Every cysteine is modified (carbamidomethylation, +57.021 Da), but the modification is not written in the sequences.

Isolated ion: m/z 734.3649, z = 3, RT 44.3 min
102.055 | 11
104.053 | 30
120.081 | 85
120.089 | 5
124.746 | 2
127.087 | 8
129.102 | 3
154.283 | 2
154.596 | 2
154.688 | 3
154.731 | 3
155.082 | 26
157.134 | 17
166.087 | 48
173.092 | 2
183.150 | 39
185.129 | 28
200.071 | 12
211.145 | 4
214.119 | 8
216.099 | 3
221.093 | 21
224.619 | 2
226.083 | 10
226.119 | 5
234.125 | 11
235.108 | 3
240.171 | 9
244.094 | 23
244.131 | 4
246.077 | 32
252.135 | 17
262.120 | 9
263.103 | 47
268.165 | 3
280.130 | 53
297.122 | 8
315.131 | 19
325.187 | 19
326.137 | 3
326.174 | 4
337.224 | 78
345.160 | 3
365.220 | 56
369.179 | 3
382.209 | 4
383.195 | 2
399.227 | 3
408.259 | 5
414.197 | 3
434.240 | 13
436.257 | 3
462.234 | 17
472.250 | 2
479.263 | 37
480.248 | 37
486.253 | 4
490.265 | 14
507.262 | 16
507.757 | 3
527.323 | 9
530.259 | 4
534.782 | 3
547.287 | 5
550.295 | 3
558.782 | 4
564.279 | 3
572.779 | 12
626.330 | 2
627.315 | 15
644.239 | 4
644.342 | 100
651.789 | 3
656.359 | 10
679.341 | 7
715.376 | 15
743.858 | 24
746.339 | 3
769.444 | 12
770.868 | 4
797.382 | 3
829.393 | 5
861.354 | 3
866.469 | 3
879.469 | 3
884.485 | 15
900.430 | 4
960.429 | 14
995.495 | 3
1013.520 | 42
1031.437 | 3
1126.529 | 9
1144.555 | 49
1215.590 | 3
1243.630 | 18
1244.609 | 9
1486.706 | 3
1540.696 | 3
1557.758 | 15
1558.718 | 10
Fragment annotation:
  102.055 immonium E
  104.053 immonium M
  120.081 immonium F
  127.087 internal PG-CO
  155.082 internal PG
  157.134 a2
  166.087 y1
  183.150 internal PI-CO
  185.129 b2
  211.145 internal PI
  214.119 internal VN
  216.099 internal NE-CO
  226.083 internal NE-H2O
  226.119 internal APG
  244.094 internal NE
  244.131 internal DK
  252.135 internal PGP
  262.120 y2-H2O
  263.103 y2-NH3
  268.165 internal GPI
  280.130 y2
  297.122 internal NEA-H2O
  315.131 internal NEA
  325.187 internal PIN
  345.160 internal MVN
  365.220 internal PGPI
  382.209 internal GPIN
  399.227 b4
  414.197 internal VNEA
  479.263 internal PGPIN
  486.253 internal DKEL
  490.265 y4
  507.262 b9^2
  527.323 b5
  530.259 y5-NH3
  547.287 y5
  564.279 b10-NH3^2
  572.779 b10^2
  627.315 y6-NH3
  644.342 y6
  656.359 b6
  679.341 b12^2
  715.376 y7
  743.858 b13^2
  769.444 b7
  770.868 b14-NH3^2
  866.469 b8-H2O
  884.485 b8
  995.495 b9-H2O
  1013.520 b9
  1126.529 b10-H2O
  1144.555 b10
  1243.630 b11
  1486.706 b13
  1540.696 b14-NH3
  1557.758 b14
Peptide candidates:
* LAVDKELDEMVNEAPGPINF (confidence 99%)
Mods: none
Chemical formula: C97H153N23O33S
Calculated monoisotopic mass: 2200.0722 Da
Mass error: +0.3 ppm
Bonds covered: 16 of 19
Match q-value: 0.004
Measured neutral mass: 2200.073 Da

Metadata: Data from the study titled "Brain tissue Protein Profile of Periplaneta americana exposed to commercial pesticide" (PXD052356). The sample under study is from Periplaneta americana. Sample details: material: brain tissue; treatment: commercial pesticide (Laxman Rekha). The proteins were cleaved with trypsin. The instrument in this experiment was Q Exactive; ions were fragmented by HCD.